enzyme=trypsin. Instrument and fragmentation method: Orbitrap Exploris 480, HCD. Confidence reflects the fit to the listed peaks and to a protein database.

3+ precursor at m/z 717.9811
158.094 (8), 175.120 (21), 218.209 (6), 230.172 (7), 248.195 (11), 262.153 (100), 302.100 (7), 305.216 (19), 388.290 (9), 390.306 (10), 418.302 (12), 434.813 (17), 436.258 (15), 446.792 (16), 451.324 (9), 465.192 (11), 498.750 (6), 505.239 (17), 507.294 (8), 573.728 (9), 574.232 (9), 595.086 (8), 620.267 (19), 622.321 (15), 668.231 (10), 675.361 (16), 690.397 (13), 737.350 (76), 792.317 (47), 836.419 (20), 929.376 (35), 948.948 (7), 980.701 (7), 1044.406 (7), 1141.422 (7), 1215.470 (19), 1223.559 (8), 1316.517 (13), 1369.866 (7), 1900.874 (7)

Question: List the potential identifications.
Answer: [TMTpro]-MADDVTGNDHGDDQDSR
Confidence: very high, 99%
Alternatives: none

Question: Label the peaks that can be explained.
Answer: y1 = 175.120 | y2 = 262.153 | y4 = 505.239 | y5 = 620.267 | y7 = 792.317 | y8 = 929.376 | y8^2 = 465.192 | y9 = 1044.406 | y11 = 1215.470 | y12 = 1316.517 | b1 = 436.258 | b2 = 507.294 | b3 = 622.321 | b4 = 737.350 | b5 = 836.419 | b9 = 1223.559 | y1-NH3 = 158.094 | y10-NH3 = 1141.422 | internal-ADD = 302.100 | intact tag = 305.216

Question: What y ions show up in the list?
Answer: y1, y2, y4, y5, y7, y8, y9, y11 and y12.

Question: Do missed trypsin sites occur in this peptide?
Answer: Zero missed sites.